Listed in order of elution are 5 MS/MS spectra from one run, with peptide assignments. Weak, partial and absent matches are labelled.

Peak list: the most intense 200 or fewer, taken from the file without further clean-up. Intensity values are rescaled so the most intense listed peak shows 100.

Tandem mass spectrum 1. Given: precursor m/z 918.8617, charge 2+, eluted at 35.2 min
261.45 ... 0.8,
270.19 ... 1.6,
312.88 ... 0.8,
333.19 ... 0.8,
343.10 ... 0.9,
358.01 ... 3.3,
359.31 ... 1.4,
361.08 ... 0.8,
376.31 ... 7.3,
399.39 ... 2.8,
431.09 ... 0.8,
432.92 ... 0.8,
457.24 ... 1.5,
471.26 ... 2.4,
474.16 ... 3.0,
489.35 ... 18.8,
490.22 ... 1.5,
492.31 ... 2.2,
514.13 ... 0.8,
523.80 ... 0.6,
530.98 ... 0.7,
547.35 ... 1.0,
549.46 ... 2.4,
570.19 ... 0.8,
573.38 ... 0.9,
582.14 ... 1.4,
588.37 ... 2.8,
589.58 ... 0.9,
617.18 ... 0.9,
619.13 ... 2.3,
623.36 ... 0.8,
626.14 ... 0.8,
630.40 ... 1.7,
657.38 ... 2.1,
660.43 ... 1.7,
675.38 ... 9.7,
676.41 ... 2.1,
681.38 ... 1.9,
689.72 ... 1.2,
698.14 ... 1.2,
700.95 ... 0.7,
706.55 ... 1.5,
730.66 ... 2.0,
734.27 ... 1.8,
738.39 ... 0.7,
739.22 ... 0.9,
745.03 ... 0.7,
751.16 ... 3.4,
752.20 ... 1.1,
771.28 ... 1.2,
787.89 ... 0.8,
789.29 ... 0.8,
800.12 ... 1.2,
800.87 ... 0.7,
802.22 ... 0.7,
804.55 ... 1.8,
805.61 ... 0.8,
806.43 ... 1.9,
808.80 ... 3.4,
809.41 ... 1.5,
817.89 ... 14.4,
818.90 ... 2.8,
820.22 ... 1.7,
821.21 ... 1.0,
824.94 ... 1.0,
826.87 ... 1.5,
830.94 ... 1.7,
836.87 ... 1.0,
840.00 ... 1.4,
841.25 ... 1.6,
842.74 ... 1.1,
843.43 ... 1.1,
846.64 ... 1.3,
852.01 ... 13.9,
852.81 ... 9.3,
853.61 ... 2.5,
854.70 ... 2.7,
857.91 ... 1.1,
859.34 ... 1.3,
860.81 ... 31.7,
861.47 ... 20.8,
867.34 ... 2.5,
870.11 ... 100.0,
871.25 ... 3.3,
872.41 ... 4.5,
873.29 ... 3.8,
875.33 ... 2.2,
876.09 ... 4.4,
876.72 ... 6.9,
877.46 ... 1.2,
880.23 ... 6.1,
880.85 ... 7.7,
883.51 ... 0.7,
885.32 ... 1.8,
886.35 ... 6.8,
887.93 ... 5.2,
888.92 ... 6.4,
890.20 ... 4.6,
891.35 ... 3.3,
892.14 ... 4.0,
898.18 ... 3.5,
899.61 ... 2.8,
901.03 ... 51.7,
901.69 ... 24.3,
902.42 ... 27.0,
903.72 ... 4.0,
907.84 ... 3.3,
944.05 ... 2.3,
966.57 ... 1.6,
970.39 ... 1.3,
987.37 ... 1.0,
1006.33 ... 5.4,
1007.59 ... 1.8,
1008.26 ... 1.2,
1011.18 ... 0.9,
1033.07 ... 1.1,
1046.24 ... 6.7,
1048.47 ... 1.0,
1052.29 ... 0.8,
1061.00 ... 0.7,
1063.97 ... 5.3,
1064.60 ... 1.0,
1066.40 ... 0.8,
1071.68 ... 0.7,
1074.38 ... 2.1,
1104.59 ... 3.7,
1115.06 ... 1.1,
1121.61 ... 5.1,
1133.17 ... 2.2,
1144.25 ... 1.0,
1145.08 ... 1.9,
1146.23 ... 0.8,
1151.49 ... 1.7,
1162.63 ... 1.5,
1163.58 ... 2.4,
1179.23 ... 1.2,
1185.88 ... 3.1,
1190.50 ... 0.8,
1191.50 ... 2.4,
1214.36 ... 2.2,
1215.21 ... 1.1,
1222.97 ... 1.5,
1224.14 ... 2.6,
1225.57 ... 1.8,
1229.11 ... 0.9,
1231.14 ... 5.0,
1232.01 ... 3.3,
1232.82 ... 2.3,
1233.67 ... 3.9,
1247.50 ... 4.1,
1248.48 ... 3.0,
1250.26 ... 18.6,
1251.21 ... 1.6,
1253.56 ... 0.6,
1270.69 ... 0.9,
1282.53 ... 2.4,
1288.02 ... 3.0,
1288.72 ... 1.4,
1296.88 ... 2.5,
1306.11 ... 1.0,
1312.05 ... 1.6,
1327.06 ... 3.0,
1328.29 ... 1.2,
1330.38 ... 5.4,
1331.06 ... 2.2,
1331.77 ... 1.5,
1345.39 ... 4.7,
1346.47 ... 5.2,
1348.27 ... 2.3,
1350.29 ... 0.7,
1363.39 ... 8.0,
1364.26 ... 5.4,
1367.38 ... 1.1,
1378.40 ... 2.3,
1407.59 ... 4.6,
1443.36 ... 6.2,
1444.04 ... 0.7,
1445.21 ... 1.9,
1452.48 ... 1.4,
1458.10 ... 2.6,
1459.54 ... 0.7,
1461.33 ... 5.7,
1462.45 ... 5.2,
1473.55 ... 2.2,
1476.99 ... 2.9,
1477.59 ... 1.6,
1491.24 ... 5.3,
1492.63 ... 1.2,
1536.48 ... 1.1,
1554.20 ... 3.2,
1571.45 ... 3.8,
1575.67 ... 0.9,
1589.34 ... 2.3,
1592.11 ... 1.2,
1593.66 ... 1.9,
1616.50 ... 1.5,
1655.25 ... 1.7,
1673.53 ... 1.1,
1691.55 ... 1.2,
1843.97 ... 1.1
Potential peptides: {"DSGTMGS(ph)DSDESVIQTK": "60%", "DSGTMGSDS(ph)DESVIQTK": "35%"}
Positional isomers that this scan does not fully resolve.
From protein: Interferon-induced helicase C domain-containing protein 1 (Ifih1, Q8R5F7)
Protein's organism: Mus musculus
Measured neutral mass: 1835.709 Da
Fragment assignments under the best match: y3 at 376.31, y4-H2O at 471.26, b5-H2O at 474.16, y4 at 489.35, y4+i at 490.22, b5 at 492.31, y5 at 588.37, y6-H2O at 657.38, y6 at 675.38, y6+i at 676.41, y15²⁺ at 817.89, y16²⁺ at 861.47, p-H3PO4²⁺ at 870.11, a9 at 890.20, y8-NH3 at 902.42, y10-NH3 at 1104.59, y10 at 1121.61, y12-H3PO4 at 1247.50, y12-H3PO4+i at 1248.48, b13-H3PO4 at 1250.26, b13-H3PO4+i at 1251.21, b13-H2O at 1330.38, y12 at 1345.39, b13 at 1348.27, b14-H3PO4 at 1363.39, b14-H3PO4+i at 1364.26, b14-H2O at 1443.36, b15-H2O at 1571.45

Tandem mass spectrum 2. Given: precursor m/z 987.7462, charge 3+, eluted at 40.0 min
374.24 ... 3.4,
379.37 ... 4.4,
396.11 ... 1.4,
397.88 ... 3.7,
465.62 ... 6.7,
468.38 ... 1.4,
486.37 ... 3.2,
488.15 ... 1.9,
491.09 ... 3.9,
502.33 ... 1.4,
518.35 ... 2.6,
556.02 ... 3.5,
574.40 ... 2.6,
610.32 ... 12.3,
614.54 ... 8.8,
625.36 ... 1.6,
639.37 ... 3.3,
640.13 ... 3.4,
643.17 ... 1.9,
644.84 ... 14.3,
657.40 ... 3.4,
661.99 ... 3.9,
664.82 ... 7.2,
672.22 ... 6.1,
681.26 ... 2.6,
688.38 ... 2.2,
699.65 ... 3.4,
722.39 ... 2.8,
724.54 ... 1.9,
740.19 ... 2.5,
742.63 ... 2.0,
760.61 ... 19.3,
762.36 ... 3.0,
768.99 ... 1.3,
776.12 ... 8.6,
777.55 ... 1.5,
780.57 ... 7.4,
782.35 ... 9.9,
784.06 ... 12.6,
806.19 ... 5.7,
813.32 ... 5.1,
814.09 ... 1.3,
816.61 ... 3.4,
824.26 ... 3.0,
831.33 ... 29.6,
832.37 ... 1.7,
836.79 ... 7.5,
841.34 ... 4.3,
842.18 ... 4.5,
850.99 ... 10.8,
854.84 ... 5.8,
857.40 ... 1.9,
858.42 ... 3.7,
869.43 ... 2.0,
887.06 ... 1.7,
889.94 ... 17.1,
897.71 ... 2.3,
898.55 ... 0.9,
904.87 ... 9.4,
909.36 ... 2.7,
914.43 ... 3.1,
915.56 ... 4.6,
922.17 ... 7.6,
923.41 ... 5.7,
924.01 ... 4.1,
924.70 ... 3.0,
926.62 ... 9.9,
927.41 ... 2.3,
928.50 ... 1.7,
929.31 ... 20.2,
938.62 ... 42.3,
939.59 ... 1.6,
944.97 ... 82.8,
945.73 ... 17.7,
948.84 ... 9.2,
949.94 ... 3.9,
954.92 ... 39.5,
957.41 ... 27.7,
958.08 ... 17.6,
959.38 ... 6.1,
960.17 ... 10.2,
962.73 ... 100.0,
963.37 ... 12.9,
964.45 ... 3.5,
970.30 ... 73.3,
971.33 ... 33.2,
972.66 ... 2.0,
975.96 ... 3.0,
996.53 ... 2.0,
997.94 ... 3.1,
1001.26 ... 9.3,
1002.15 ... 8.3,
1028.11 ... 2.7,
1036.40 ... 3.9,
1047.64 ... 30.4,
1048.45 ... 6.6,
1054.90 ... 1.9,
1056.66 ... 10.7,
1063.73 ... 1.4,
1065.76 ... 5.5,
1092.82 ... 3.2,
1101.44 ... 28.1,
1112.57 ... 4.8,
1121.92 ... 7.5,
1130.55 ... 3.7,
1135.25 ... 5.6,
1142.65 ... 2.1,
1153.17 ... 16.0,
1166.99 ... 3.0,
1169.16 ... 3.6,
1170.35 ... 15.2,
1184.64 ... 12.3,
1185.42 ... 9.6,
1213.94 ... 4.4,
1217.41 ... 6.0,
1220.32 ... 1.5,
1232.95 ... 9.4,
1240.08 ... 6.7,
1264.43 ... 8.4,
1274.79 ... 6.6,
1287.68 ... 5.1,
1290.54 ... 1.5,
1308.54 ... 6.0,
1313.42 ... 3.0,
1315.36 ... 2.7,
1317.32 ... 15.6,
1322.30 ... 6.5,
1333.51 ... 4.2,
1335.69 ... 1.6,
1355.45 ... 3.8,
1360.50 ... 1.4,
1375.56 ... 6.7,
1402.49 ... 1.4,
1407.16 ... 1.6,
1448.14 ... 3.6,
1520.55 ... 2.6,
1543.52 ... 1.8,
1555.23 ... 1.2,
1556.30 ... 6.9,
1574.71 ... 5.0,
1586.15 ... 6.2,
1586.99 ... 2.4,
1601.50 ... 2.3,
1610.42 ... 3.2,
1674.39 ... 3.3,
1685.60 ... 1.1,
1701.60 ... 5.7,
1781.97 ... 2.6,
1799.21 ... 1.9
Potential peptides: {"ATNLAGET(ph)ESVSDC(cam)ADNVSEAPATSEQK": "85%", "ATNLAGETESVS(ph)DC(cam)ADNVSEAPATSEQK": "5%"}
Positional isomers that this scan does not fully resolve.
Formula: C114H186N33O55PS
From protein: Lipopolysaccharide-responsive and beige-like anchor protein (Lrba, Q9ESE1)
Protein's organism: Mus musculus
Measured neutral mass: 2960.217 Da
Fragment assignments under the best match: b7-H2O at 639.37, b7 at 657.40, y7 at 760.61, y8 at 831.33, y8+i at 832.37, b9-H3PO4 at 869.43, y17²⁺ at 904.87, b18-H2O²⁺ at 948.84, b18²⁺ at 958.08, y19²⁺ at 997.94, b19²⁺ at 1001.26, b10-H2O at 1036.40, y10 at 1047.64, y10+i at 1048.45, b21²⁺ or b22-H3PO4²⁺ at 1101.44, b12-H3PO4 at 1142.65, y21²⁺ at 1153.17, y24-H3PO4²⁺ at 1232.95, b13 at 1355.45, y13 at 1375.56, b16 at 1701.60

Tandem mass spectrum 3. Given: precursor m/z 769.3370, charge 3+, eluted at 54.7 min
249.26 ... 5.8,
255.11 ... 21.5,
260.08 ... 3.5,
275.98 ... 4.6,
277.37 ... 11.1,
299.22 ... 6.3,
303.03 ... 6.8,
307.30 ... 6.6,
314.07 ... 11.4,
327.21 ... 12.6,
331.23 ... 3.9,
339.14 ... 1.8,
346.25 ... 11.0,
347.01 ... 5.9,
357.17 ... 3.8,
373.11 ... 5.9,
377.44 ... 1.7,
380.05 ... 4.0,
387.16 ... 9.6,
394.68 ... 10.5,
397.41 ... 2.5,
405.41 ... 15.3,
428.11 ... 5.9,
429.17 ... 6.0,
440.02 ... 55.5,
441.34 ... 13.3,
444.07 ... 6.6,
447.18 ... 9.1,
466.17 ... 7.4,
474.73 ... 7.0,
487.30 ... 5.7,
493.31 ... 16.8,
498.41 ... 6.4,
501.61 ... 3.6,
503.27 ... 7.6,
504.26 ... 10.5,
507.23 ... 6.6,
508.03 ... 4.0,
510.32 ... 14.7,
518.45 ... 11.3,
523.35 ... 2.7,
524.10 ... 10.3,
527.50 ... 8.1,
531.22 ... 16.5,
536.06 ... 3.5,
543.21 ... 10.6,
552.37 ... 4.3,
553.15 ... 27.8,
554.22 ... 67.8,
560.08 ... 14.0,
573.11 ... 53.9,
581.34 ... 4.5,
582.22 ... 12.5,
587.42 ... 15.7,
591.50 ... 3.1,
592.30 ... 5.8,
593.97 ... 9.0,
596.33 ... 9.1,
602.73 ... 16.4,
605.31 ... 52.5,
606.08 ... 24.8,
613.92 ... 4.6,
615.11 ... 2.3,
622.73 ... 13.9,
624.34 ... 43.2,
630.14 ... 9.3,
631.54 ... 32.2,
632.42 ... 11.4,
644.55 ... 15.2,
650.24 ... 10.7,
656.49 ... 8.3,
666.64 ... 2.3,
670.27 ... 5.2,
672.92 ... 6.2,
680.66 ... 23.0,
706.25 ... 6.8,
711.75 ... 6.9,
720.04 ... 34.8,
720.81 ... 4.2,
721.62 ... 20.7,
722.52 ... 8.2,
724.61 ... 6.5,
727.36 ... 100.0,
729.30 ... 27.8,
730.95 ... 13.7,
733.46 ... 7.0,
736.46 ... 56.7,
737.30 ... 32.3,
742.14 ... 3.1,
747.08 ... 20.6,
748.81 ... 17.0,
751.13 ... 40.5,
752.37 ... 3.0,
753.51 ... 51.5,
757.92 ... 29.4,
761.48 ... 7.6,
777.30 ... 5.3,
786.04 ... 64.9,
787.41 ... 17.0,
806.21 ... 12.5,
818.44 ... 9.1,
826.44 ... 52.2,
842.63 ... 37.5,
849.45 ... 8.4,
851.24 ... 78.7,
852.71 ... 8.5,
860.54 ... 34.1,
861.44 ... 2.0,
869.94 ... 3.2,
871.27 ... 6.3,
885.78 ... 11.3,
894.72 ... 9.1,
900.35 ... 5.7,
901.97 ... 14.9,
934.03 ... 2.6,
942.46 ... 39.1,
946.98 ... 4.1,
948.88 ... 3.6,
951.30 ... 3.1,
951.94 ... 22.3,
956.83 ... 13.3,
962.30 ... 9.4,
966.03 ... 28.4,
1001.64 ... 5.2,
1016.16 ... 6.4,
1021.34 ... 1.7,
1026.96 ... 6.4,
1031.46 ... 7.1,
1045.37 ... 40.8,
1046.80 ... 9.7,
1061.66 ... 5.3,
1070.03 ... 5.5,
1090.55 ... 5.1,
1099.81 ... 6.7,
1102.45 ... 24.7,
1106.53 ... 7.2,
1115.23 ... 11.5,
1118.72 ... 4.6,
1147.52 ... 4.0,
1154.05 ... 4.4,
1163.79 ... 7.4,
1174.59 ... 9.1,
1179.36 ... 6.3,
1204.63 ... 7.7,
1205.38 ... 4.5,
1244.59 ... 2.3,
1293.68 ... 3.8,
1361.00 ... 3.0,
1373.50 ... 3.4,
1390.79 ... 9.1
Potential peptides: {"(pyro)-QMNM(ox)S(ph)PPPGNAGPVIMSLEEK": "50%", "(pyro)-QM(ox)NMS(ph)PPPGNAGPVIMSLEEK": "45%"}
Positional isomers that this scan does not fully resolve.
Measured neutral mass: 2304.989 Da
Fragment assignments under the best match: y2 at 275.98, b3-H2O at 339.14, b3 at 357.17, y3-H2O at 387.16, b4 at 504.26, b10-H3PO4²⁺ or y4 at 518.45, b11-H3PO4²⁺ at 554.22, b5-H3PO4 at 573.11, b12-H3PO4²⁺ at 582.22, y11²⁺ at 587.42, b11²⁺ at 602.73, y5 at 605.31, b12²⁺ at 631.54, y12²⁺ at 644.55, b6-H3PO4 at 670.27, y13²⁺ at 672.92, y14²⁺ at 721.62, b14²⁺ at 729.30, b6-NH3 at 751.13, b15²⁺ at 786.04, y16²⁺ at 818.44, b16-H2O²⁺ at 842.63, y7 at 849.45, b16²⁺ at 851.24, b17²⁺ at 894.72, y17²⁺ at 901.97, b18-H2O²⁺ at 942.46, b8 at 962.30, b20-H3PO4²⁺ at 1031.46, y9 at 1045.37, y10 at 1102.45

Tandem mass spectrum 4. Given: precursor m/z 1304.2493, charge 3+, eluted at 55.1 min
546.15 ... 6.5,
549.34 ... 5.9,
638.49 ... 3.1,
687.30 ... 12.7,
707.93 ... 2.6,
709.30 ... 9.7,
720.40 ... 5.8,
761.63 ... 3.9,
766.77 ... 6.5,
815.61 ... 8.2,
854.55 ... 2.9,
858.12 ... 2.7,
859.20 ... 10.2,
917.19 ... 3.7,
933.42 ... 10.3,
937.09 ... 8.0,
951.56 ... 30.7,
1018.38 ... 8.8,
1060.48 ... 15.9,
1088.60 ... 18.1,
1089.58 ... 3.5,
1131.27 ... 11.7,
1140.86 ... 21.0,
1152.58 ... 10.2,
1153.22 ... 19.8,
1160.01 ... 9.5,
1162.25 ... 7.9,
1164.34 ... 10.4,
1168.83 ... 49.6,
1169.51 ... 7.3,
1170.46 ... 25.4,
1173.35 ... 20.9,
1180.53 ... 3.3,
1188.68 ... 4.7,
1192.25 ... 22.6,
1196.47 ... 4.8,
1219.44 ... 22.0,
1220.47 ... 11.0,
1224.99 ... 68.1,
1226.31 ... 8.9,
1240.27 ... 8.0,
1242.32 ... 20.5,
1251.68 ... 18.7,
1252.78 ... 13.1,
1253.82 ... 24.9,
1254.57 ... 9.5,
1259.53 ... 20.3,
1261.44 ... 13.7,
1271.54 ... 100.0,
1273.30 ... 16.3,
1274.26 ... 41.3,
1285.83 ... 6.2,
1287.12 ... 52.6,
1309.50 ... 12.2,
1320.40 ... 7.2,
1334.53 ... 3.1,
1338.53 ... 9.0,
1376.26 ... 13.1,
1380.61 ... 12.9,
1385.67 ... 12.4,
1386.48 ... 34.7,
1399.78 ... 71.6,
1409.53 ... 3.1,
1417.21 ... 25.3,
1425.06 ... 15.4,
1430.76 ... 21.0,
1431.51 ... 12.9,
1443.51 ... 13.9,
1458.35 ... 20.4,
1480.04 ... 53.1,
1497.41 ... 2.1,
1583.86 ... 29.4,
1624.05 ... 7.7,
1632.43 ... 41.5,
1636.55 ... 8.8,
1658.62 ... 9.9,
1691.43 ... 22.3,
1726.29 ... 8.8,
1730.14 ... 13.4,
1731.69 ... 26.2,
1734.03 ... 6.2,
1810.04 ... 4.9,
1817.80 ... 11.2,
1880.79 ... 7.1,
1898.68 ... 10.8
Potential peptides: {"GT(ph)PPLTPSDS(ph)PQARPAASAMDEDALTLEELEEQQR": "50%", "GT(ph)PPLTPS(ph)DSPQARPAASAMDEDALTLEELEEQQR": "25%", "GT(ph)PPLT(ph)PSDSPQARPAASAMDEDALTLEELEEQQR": "5%"}
Positional isomers that this scan does not fully resolve.
From protein: Zinc finger CCHC domain-containing protein 8 (Zcchc8, Q9CYA6)
Protein's organism: Mus musculus
Measured neutral mass: 3909.726 Da
Fragment assignments under the best match: b5 at 546.15, b18-H2O²⁺ at 937.09, y21-H2O²⁺ at 1164.34, b22²⁺ at 1169.51, y9 or y21²⁺ at 1173.35, y33³⁺ at 1224.99, b12-H3PO4 at 1240.27, y22-H2O²⁺ at 1242.32, y22²⁺ at 1251.68, p-H3PO4³⁺ at 1271.54, y10 at 1274.26, y23²⁺ at 1287.12, b26-H3PO4²⁺ at 1320.40, y25²⁺ at 1399.78, y12 at 1458.35, y28²⁺ or y29-H3PO4²⁺ at 1583.86, y29²⁺ at 1632.43, b32-H3PO4²⁺ at 1691.43, b32-H2O²⁺ at 1731.69, y15 at 1817.80

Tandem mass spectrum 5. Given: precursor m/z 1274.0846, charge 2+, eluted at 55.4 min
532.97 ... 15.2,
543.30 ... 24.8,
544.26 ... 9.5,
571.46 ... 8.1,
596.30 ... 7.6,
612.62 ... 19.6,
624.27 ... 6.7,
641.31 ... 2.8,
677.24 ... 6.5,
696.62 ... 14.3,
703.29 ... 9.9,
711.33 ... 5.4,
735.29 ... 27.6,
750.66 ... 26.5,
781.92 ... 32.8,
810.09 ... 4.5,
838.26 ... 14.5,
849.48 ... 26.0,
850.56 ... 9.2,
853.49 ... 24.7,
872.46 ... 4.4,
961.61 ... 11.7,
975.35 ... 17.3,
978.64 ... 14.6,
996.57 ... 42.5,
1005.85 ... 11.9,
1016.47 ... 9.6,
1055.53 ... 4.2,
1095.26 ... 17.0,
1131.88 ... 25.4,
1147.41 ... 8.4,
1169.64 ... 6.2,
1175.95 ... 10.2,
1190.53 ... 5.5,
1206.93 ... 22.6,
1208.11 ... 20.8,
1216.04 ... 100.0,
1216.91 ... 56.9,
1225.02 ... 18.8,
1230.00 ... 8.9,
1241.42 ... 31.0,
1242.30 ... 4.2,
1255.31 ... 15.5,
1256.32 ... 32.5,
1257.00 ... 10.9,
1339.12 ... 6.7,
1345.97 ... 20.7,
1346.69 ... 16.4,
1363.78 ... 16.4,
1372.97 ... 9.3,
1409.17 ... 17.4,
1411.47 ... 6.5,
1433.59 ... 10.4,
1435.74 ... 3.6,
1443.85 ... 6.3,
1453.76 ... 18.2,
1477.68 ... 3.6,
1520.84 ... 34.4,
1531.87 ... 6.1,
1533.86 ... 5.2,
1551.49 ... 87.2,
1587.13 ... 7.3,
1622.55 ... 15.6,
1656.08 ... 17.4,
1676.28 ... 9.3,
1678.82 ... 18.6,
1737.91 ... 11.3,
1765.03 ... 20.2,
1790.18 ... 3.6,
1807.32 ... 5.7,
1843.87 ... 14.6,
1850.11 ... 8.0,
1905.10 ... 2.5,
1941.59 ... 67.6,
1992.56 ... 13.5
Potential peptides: {"ASYANVFGDAPYTSSYLTSS(ph)PIR": "60%", "ASYANVFGDAPYTSSYLTS(ph)SPIR": "20%", "ASYANVFGDAPYTSSYLT(ph)SSPIR": "10%"}
Positional isomers that this scan does not fully resolve.
From protein: Outer dense fiber protein 2 (Odf2, A3KGV1)
Protein's organism: Mus musculus
Measured neutral mass: 2546.155 Da
Fragment assignments under the best match: b7-H2O at 735.29, b8 at 810.09, b10 at 996.57, y8 at 1016.47, y10 at 1190.53, p-H3PO4²⁺ at 1225.02, b12 at 1256.32, y13 at 1551.49, y14 at 1622.55, y17-H3PO4 at 1843.87, y17 at 1941.59

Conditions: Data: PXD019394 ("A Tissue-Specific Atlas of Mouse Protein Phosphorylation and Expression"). Biological source: Mus musculus. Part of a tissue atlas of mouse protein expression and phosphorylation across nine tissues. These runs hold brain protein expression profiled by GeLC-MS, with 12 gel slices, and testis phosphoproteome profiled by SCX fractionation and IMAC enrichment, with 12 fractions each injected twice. Tissue protein extracts separated by SDS-PAGE (65 µg), gel slices digested in-gel with trypsin; phosphopeptides enriched by SCX fractionation and IMAC; LC-MS/MS on LTQ-Velos-Orbitrap. Conditions of this sample: run type: fraction series; material: testis; extract: phosphopeptides, SCX-IMAC enrichment; fraction: 3. The protease here was trypsin. Fragmentation technique: CID. Fragment masses are of low resolution, good to about 0.5 m/z.